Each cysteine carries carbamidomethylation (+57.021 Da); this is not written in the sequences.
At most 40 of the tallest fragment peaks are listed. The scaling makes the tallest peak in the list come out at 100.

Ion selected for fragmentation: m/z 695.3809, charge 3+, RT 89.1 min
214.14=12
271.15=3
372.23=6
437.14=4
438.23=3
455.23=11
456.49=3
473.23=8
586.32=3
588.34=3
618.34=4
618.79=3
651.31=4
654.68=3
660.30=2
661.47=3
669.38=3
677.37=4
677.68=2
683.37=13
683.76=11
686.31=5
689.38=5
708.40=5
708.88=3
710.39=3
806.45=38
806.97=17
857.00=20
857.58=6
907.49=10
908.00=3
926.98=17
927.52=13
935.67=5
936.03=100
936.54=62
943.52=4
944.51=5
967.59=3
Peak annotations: {"y6": 710.39, "y8 +LL": 936.54, "y13²⁺": 708.40, "y15²⁺ +PV": 806.45, "y16²⁺ +T": 857.00, "y17²⁺ +T": 907.49, "y18²⁺ +G": 936.03, "b2 +NV": 214.14, "b3 +G": 271.15, "b4 +T": 372.23, "b5 +T": 473.23, "b7 +PV": 669.38, "y18-H2O²⁺": 926.98, "b5-H2O": 455.23}
Match: NVGTTPVPSTHGLLSTVLYK
Estimated probability: 0.90
Elemental formula: C94H154N24O29 | Error: -5.0 ppm | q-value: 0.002 | Measured neutral mass: 2083.121 Da | Residues whose order the peaks leave open: N1-V2, P6-V7, P8-G12, S15-K20

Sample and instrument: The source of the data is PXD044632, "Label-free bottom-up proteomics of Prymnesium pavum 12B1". Origin (species): Prymnesium parvum. The sample: strain: 12B1; material: lyophilized cell pellet; extract: tryptic peptides (urea/SDS lysate). The protease used was trypsin. Setup: Orbitrap Fusion, CID. Fragments were measured at unit resolution, so match them within 0.5 m/z.